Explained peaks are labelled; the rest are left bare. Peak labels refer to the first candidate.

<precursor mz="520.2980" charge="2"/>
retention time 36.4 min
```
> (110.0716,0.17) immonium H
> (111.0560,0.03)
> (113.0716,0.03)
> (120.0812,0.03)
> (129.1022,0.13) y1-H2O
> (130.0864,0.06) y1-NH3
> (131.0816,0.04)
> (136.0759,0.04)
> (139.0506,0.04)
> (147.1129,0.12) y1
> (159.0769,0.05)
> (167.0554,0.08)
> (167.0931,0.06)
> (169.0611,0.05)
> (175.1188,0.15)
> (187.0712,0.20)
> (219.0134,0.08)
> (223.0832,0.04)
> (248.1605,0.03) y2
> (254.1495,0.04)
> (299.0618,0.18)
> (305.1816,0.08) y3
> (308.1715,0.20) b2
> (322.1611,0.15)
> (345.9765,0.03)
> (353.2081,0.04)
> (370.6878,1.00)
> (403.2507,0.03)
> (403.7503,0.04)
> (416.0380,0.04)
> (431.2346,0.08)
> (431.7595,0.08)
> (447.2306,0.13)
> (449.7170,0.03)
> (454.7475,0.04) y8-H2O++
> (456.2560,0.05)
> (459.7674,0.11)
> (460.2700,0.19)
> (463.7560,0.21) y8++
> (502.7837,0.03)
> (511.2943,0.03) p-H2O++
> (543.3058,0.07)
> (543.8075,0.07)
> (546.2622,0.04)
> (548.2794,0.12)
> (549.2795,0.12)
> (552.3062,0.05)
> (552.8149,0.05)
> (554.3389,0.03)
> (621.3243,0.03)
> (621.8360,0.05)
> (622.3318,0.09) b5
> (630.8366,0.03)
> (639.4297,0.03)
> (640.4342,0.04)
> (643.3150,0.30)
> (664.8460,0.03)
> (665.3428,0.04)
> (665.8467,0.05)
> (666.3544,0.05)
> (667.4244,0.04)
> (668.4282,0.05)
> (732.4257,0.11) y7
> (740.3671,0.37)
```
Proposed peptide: LH[Carbamidomethyl]NSLIGTK, probability 40%
Neutral mass: 1038.581 Da

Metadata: Origin (species): Homo sapiens. The sample: material: CD4+ T helper cells (TH0 culture); treatment: UV crosslinking; extract: oligo-dT RNA interactome capture eluate, RNase treated. Digestion protease: trypsin. Instrument: Q Exactive HF; fragmentation: HCD.